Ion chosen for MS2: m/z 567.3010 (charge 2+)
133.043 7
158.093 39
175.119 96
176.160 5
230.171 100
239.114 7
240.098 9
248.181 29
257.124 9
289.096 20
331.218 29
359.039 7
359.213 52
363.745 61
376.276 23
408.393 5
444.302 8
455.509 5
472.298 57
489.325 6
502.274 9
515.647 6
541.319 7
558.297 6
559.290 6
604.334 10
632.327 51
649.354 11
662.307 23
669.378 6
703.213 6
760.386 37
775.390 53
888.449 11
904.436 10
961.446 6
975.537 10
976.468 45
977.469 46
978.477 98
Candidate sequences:
  (tmt)-ELC(cam)QQAR, confident
Modified residues: a TMT 6/10/11-plex tag on the N-terminus and carbamidomethylation on C3 | Mass error: +1.1 ppm | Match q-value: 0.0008 | Neutral mass: 1132.587 Da
Peak assignments: 133.04 -> immonium C(cam), 158.09 -> y1-NH3+, 175.12 -> y1+, 230.17 -> tag ion, 257.12 -> internal QQ, 289.10 -> internal C(cam)Q, 331.22 -> a1+, 359.21 -> b1+, 444.30 -> a2+, 472.30 -> b2+, 502.27 -> y4+, 558.30 -> prec-H2O++, 604.33 -> a3+, 632.33 -> b3+, 662.31 -> y5+, 760.39 -> b4+, 775.39 -> y6+, 888.45 -> b5+

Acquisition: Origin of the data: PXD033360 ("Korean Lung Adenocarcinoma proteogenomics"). The origin of the sample is Homo sapiens. Sample conditions: material: lung tissue; clinical group: never-smoker lung adenocarcinoma without EGFR or ALK alteration; extract: tryptic peptides, high-pH reversed-phase fraction, global proteome; fraction: 23. Digestion of the proteins employed trypsin. MS/MS on Q Exactive, fragmentation by HCD.